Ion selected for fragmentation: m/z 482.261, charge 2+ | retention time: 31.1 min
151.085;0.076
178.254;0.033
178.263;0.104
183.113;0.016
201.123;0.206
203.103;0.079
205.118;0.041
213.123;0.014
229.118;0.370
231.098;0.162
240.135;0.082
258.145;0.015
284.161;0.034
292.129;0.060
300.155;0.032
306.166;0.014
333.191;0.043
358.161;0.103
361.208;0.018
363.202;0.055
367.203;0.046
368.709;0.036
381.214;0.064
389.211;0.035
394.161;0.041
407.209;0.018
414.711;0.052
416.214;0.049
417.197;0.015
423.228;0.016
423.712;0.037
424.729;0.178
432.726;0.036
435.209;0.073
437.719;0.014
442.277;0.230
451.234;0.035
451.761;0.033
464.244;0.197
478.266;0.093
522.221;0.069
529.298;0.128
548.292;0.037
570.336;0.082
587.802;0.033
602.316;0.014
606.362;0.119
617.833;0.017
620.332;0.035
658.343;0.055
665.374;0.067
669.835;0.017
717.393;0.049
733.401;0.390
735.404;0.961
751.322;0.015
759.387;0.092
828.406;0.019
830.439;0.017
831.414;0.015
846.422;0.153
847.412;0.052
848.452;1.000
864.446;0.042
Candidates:
  VEEKPPPAP (high)
Modified residues: none
Formula: C44H70N10O14
Calculated monoisotopic mass: 962.5073 Da
Share of listed intensity explained: 56%
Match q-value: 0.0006
Species: Homo sapiens
Precursor neutral mass: 962.507 Da
Order taken from the database: none
Identified fragments:
ion	m/z
b8	848.452
y7	735.404
b2	229.118
a2	201.123
b8^2+	424.729
y6	606.362
b3	358.161
y5	478.266
internal-EK-H2O	240.135
y4	381.214
y4-H2O	363.202
y8-NH3	847.412
b8-NH3^2+	416.214
y7-H2O	717.393
y8	864.446
y8^2+	432.726
b7^2+	389.211
y3	284.161
b8-H2O	830.439
internal-EK	258.145

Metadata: The sample was taken from Homo sapiens. Proteolytic digestion was not part of the sample preparation. Instrument and fragmentation method: Orbitrap Fusion Lumos, CID.